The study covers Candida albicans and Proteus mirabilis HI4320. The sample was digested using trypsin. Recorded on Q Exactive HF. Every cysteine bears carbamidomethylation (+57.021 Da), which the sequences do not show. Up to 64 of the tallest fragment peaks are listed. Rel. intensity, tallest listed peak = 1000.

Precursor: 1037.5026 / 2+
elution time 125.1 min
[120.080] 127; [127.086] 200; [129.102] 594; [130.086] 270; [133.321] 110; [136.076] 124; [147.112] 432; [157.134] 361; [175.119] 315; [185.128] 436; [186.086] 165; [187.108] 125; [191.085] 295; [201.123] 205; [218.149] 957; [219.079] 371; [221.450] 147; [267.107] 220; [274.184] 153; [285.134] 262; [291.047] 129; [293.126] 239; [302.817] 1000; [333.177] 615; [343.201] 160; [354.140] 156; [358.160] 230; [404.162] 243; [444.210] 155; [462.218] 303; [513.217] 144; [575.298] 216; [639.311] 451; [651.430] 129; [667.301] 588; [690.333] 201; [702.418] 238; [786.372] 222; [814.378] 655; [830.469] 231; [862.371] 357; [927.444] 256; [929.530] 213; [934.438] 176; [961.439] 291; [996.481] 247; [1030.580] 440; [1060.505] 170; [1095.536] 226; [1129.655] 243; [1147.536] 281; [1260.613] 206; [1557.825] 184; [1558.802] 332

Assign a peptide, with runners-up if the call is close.
ALESEHFISVVGDDLEDAK
Estimated confidence: secure
Other possibilities: n/a

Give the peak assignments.
147.112	y1
218.149	y2
333.177	y3
462.218	y4
575.298	y5
690.333	y6
862.371	y8
961.439	y9
1060.505	y10
1147.536	y11
1260.613	y12
185.128	b2
667.301	b6
814.378	b7
927.444	b8
129.102	y1-H2O
130.086	y1-NH3
201.123	y2-NH3
444.210	y4-H2O
996.481	b9-H2O
1095.536	b10-H2O
157.134	a2
639.311	a6
786.372	a7
187.108	int SV
267.107	int EH
285.134	int HF
354.140	int SEH
358.160	int DLE
120.080	Imm-F
Probably co-isolated: M(+15.99)AGQLGNEQVTVQSLEVVR (2+, m/z 1037.53): y1 175.119, b2 219.079, y2 274.184, y7 830.469, y8 929.530, y9 1030.580, y10 1129.655, y14 1557.825